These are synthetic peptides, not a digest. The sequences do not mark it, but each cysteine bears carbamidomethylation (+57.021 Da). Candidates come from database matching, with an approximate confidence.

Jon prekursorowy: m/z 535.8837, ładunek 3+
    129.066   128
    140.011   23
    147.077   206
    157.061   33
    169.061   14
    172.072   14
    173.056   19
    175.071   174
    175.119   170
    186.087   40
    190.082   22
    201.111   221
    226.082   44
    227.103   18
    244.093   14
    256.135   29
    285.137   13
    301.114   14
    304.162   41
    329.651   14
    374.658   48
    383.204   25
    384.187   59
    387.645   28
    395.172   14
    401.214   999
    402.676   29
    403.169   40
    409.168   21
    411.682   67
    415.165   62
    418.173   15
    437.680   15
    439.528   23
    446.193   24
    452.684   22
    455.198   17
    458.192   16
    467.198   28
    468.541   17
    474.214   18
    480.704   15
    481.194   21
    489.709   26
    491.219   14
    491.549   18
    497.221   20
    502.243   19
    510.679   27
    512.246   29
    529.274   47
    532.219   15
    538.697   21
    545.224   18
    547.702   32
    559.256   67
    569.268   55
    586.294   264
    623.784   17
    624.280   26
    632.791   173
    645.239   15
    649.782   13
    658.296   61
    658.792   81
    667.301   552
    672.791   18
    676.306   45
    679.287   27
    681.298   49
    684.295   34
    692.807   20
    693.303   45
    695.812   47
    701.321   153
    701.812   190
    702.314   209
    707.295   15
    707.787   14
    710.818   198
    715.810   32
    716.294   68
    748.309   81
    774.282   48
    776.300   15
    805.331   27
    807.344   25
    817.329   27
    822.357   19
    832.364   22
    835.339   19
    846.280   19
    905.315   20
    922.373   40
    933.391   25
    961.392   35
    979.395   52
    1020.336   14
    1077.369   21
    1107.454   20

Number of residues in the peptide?
Residues: 13.

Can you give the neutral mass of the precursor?
1604.629 Da, obtained as 3 × (m/z − 1.00728).

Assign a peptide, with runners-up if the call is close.
SSS[+79.9663]FREMDGQPER
Probability correct: 99%

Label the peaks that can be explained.
147.077 (a2) | 157.061 (b2-H2O) | 173.056 (internal DG) | 175.071 (b2) | 175.119 (y1) | 186.087 (internal GQ) | 201.111 (y3²⁺) | 227.103 (internal PE) | 244.093 (b3-H3PO4) | 256.135 (y4-H2O²⁺) | 285.137 (y5-NH3²⁺) | 301.114 (internal DGQ) | 304.162 (y2) | 383.204 (y3-H2O) | 384.187 (y3-NH3) | 387.645 (b6²⁺) | 401.214 (y3) | 510.679 (b8²⁺) | 512.246 (y4-NH3) | 529.274 (y4) | 532.219 (internal REMD) | 559.256 (y9²⁺) | 569.268 (y5-NH3) | 586.294 (y5) | 623.784 (y10-H2O²⁺) | 624.280 (y10-NH3²⁺) | 632.791 (y10²⁺) | 645.239 (b5) | 676.306 (b6-H3PO4) | 684.295 (y6-NH3) | 701.321 (y6) | 710.818 (y12-H3PO4²⁺) | 774.282 (b6) | 807.344 (b7-H3PO4) | 832.364 (y7) | 905.315 (b7) | 922.373 (b8-H3PO4) | 979.395 (b9-H3PO4) | 1077.369 (b9) | 1107.454 (b10-H3PO4)